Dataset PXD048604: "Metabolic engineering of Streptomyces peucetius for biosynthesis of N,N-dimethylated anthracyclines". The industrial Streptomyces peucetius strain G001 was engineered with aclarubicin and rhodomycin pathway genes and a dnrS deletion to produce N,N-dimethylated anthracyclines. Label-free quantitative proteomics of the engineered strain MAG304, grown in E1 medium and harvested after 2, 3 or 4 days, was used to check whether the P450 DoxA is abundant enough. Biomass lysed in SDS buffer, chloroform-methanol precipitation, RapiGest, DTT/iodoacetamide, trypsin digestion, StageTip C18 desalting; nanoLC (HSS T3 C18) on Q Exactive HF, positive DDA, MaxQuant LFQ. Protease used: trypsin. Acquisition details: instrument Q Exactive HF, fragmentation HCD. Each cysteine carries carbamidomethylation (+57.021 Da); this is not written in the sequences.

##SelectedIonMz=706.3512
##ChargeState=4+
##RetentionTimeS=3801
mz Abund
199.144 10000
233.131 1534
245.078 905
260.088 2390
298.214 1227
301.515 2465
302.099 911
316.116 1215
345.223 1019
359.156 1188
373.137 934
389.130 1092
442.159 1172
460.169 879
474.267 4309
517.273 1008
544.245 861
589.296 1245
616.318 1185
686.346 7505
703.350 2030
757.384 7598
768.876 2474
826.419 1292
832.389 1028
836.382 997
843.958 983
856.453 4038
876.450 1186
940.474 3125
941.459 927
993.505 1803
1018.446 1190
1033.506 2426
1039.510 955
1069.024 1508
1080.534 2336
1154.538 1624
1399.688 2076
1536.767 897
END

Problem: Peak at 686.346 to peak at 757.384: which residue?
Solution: Peak-to-peak difference 71.038; matches alanine (A), residue mass 71.037.

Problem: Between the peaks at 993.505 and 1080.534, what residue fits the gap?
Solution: A gap of 87.029 fits serine (S), residue mass 87.032.

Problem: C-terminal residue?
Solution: R, that is, arginine.

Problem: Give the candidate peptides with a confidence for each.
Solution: VVVSGDEAWETIHGYVSHVAPDLADR
Reliability: very strong

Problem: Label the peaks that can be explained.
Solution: {"b2": 199.144, "int DE": 245.078, "int SGD": 260.088, "b3": 298.214, "int GDE": 302.099, "int DEA": 316.116, "int VSGD": 359.156, "int GDEA": 373.137, "int SGDE": 389.130, "y4": 474.267, "y5": 589.296, "b7": 686.346, "b13-H2O(2+)": 703.350, "b8": 757.384, "y14(2+)": 768.876, "y8": 856.453, "y17(2+)": 940.474, "y9": 993.505, "b19(2+)": 1033.506, "b20(2+)": 1069.024, "y10": 1080.534, "y13": 1399.688, "y14": 1536.767}

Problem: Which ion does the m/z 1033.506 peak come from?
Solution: Peak at m/z 1033.506, assigned b19(2+): the first 19 residues (VVVSGDEAWETIHGYVSHV), charge 2+.

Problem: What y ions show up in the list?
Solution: y4, y5, y8, y9, y10, y13, y14 and y17.

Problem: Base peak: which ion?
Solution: The peak at m/z 199.144 is the ion b2, which here means the first 2 residues (VV), charge 1+.